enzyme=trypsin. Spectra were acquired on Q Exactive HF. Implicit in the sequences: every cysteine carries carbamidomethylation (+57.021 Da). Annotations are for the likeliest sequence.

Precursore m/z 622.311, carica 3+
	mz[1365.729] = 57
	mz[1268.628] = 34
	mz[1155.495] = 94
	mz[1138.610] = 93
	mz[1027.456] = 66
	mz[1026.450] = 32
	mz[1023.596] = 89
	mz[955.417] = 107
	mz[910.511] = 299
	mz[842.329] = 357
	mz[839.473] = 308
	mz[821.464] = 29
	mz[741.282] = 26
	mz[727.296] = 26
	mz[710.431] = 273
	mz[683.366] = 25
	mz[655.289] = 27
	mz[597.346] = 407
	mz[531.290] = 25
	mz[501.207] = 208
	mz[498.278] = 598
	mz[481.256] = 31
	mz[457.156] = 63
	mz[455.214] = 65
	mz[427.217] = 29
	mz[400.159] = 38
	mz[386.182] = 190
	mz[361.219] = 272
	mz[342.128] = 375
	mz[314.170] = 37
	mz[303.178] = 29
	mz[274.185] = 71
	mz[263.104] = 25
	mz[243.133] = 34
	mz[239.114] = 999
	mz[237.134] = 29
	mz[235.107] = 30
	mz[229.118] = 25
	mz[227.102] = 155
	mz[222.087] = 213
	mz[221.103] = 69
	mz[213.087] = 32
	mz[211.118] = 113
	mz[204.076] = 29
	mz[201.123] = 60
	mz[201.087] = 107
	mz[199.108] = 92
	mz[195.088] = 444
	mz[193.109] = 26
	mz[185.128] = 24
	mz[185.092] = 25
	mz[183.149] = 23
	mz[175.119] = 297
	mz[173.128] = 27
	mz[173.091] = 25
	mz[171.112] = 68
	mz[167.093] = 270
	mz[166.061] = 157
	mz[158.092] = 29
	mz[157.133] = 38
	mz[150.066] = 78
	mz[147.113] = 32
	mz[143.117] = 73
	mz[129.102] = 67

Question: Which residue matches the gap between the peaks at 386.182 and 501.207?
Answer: A gap of 115.025 fits aspartate (D), residue mass 115.027.

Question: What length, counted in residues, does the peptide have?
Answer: 16 amino acid residues.

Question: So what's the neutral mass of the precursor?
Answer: It comes to 1863.911 Da, via (m/z − 1.00728) × 3.

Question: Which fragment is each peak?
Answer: 157.133: int(LA-CO) | 158.092: y1-NH3 | 173.091: int(AE-CO) | 175.119: y1 | 185.092: int(DP-CO) | 185.128: int(LA) | 199.108: int(PE-CO) | 201.087: int(AE) | 201.123: int(DL-CO) | 211.118: a2 | 213.087: int(DP) | 221.103: b2-H2O | 227.102: int(PE) | 229.118: int(DL) | 235.107: int(FD-CO) | 237.134: int(VH) | 239.114: b2 | 243.133: int(EL) | 263.104: int(FD) | 274.185: y2 | 314.170: int(LAE) | 342.128: int(DPE) | 361.219: y3 | 386.182: b3 | 400.159: int(HFD) | 455.214: int(PEDL) | 457.156: int(DPED) | 481.256: y4-NH3 | 498.278: y4 | 501.207: b4 | 597.346: y5 | 655.289: int(PEDLAE) | 710.431: y6 | 727.296: b6 | 821.464: y7-H2O | 839.473: y7 | 842.329: b7 | 910.511: y8 | 955.417: b8 | 1023.596: y9 | 1026.450: b9 | 1138.610: y10 | 1155.495: b10

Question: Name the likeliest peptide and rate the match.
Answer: THFDPEDLAELVHSVR, probability 0.99

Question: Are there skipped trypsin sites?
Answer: Count: 0.

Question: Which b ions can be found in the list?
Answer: b2, b3, b4, b6, b7, b8, b9 and b10.

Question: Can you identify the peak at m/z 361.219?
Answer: m/z 361.219 is labelled y3, which refers to the last 3 residues (SVR), charge 1+.